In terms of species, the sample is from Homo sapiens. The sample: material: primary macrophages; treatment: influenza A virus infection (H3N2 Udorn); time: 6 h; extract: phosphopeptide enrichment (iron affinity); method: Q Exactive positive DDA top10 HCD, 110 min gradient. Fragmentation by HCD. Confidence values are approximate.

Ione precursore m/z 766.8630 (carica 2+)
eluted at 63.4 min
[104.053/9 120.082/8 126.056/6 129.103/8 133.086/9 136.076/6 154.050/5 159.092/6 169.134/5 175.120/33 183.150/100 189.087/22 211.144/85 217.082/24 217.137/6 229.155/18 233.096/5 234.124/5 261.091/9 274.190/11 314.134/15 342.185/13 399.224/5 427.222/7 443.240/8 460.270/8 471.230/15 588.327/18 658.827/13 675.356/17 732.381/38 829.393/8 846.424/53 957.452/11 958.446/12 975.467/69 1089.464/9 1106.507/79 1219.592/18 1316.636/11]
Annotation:
* 175.120 = y1
* 274.190 = y2
* 460.270 = y3
* 588.327 = y5
* 675.356 = y6
* 732.381 = y7
* 846.424 = y8
* 975.467 = y9
* 1106.507 = y10
* 1219.592 = y11
* 1316.636 = y12
* 658.827 = y12 2+
* 217.082 = b2
* 314.134 = b3
* 427.222 = b4
* 443.240 = y3-NH3
* 829.393 = y8-NH3
* 957.452 = y9-H2O
* 958.446 = y9-NH3
* 189.087 = a2
* 399.224 = a4
* 183.150 = internal PL-CO
* 211.144 = internal PL
* 233.096 = internal ME-CO
* 261.091 = internal ME
* 342.185 = internal PLM
* 471.230 = internal EPLM
* 104.053 = imm(M)
* 159.092 = imm(W)
Call: SEPLMENGSGAWVR
Reliability: 99%
Modified residues: none; Formula: C65H101N19O22S; Precursor error: +1.6 ppm; Share of listed intensity explained: 89%; Source protein: Lysosomal alpha-mannosidase (MAN2B1, O00754)